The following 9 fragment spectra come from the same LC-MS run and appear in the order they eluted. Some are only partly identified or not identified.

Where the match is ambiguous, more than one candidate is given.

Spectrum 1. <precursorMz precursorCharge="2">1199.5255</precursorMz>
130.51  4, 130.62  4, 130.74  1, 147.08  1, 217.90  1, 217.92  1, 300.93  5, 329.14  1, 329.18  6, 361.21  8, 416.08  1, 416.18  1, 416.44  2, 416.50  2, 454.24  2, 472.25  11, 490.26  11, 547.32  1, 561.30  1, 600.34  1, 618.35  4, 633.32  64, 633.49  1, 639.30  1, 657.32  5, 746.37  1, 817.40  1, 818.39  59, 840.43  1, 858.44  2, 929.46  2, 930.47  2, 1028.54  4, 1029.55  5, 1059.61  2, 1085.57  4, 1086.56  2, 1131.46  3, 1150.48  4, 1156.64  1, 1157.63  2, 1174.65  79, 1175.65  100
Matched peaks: none
Interpretation: unassigned

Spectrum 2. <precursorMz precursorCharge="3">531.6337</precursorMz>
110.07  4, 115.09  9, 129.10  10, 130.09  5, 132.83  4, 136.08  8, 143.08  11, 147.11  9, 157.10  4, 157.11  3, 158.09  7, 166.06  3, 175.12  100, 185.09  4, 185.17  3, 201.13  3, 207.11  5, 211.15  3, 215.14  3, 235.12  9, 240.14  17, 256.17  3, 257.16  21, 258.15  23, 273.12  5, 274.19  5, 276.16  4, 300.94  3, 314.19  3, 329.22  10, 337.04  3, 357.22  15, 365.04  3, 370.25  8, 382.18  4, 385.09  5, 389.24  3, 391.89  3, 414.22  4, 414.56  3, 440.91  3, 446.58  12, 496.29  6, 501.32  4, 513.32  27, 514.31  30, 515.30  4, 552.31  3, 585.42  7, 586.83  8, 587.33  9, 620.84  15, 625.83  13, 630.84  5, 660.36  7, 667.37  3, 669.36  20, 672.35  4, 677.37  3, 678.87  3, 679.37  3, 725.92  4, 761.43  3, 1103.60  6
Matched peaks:
y1: 147.11
y2: 276.16
y3: 389.24
y10: 1103.60
y10^2+: 552.31
y11^2+: 620.84
y12^2+: 669.36
y12^3+: 446.58
y14^2+: 761.43
b2: 143.08
b3: 256.17
y1-18: 129.10
y1-17: 130.09
y2-18: 258.15
y12-18^2+: 660.36
a2: 115.09
int. DKI: 357.22
immonium H: 110.07
Interpretation: AALPHGEATDKIIEK
Chance of being right: 0.99
Not ruled out: none
Share of listed intensity explained: 29%
Cleavages seen: 8 of 14

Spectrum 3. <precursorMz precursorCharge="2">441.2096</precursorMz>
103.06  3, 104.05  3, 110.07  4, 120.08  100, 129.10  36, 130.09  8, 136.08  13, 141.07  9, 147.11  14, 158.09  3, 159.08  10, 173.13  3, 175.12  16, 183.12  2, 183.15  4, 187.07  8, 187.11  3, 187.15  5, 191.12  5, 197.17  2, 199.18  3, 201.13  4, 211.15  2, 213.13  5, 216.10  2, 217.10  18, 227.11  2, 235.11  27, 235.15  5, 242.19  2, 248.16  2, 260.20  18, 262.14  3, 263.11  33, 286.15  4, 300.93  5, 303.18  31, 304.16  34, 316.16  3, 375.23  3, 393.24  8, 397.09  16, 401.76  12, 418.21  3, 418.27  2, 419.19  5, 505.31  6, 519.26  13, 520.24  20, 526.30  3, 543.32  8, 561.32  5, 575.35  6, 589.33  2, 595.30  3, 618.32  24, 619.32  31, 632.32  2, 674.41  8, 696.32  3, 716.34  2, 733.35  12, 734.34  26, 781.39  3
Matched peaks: none
Interpretation: no peptide assigned

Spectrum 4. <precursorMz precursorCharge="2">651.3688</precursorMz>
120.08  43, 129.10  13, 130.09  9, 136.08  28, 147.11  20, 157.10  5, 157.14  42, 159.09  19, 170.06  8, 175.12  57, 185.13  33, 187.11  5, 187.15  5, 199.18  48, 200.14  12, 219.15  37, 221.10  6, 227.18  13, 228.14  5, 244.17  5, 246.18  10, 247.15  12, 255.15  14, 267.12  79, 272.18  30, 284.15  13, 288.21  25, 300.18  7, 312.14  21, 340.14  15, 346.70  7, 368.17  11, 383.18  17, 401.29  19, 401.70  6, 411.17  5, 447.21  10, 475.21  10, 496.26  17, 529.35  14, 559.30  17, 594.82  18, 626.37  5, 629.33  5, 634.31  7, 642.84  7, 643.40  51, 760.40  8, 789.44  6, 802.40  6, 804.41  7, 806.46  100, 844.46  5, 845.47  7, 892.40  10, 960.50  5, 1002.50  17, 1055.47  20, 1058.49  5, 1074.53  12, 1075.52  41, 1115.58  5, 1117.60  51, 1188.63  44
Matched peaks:
y1: 175.12
y2: 288.21
y3: 401.29
Interpretation: ISRSEQEALIR
Chance of being right: 0.40
Not ruled out: none

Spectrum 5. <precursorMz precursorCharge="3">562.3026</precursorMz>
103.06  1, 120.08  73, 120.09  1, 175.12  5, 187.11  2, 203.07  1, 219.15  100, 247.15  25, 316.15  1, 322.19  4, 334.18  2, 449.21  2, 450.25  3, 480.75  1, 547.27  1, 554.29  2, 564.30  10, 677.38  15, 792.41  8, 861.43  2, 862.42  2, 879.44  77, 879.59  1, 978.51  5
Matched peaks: none
Interpretation: none found

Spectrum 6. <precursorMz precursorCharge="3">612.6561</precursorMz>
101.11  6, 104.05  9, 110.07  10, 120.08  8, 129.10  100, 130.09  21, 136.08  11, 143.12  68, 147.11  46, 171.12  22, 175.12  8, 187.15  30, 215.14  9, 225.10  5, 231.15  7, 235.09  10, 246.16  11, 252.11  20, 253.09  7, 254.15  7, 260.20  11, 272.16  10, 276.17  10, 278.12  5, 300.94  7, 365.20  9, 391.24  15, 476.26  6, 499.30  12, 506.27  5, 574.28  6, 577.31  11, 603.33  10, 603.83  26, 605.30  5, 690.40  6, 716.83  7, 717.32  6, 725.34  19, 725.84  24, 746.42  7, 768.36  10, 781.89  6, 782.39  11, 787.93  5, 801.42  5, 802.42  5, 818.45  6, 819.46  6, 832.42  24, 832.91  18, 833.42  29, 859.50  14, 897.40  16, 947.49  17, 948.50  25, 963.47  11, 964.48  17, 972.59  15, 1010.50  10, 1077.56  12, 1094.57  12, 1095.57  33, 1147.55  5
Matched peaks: none
Interpretation: unassigned

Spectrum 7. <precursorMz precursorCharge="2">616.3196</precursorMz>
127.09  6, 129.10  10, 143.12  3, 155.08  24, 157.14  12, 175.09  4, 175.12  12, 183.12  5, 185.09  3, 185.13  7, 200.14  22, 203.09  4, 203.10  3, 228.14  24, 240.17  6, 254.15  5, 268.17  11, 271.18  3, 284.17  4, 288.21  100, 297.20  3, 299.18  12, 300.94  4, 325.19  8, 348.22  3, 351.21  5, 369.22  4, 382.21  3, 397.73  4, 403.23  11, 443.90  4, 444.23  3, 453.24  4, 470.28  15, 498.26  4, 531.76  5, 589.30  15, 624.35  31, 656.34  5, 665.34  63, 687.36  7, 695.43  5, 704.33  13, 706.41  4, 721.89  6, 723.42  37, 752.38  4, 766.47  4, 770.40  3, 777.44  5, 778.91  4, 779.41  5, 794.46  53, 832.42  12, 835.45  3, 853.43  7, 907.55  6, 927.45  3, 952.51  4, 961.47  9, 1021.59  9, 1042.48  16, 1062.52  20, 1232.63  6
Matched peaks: none
Interpretation: unassigned

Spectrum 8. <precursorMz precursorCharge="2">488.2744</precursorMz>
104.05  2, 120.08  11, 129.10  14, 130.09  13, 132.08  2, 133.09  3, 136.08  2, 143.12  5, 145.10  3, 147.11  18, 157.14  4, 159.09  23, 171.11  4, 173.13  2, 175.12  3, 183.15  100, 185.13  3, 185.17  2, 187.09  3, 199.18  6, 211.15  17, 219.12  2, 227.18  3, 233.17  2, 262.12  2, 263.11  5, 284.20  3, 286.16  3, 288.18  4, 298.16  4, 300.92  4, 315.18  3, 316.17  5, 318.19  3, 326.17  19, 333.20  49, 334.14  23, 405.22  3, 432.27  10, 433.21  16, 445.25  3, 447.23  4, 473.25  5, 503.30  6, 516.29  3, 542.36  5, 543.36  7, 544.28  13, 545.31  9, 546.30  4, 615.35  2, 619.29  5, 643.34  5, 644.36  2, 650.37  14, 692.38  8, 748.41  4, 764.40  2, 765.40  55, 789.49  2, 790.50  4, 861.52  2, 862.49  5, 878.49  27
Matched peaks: none
Interpretation: no peptide assigned

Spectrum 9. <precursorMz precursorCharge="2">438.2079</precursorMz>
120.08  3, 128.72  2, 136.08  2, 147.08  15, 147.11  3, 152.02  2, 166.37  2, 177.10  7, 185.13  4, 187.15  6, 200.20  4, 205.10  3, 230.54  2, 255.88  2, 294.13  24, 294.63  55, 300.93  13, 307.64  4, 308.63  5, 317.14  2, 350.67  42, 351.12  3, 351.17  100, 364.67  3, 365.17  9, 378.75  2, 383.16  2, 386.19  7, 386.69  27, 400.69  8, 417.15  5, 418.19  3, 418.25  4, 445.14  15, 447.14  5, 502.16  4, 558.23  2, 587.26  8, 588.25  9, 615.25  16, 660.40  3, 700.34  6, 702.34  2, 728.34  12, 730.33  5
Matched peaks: none
Interpretation: no confident match

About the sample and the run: Sample conditions: material: bacterial cells; medium: meat simulation medium; time: exponential growth phase. The proteins were cleaved with trypsin. The peptide ions were fragmented by HCD; the mass spectrometer was Q Exactive HF-X.